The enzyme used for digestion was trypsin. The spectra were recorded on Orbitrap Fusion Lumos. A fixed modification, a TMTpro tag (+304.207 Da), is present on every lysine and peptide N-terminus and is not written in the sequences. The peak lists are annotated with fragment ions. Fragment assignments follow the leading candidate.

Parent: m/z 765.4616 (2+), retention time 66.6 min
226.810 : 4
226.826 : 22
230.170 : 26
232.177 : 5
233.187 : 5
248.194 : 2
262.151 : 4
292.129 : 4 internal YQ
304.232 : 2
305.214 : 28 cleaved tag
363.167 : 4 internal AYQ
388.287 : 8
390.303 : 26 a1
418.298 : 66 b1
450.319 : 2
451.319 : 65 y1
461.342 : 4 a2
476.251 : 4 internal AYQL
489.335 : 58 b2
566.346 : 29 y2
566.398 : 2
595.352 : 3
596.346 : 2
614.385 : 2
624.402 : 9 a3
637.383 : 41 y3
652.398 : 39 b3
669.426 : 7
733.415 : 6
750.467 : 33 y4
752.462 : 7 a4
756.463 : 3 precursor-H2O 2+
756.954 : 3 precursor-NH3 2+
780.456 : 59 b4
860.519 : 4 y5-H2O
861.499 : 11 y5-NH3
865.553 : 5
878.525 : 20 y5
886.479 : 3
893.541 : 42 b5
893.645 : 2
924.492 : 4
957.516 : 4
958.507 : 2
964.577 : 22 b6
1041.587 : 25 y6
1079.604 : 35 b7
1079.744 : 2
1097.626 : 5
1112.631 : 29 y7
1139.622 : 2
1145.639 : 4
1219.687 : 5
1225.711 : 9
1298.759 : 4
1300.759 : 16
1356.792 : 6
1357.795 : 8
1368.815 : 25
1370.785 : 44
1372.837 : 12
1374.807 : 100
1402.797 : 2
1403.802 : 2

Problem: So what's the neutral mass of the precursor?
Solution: 1528.909 Da, i.e. (m/z − 1.00728) × 2.

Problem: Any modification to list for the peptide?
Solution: The answer is no.

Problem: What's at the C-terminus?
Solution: K, lysine.

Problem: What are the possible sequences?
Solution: LAYQLADK, 0.99

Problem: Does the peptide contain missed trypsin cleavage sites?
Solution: Missed cleavages: none.

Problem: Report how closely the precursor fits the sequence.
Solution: The error is -1.6 ppm, given a calculated m/z of 765.4628.

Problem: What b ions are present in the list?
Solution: b1, b2, b3, b4, b5, b6 and b7.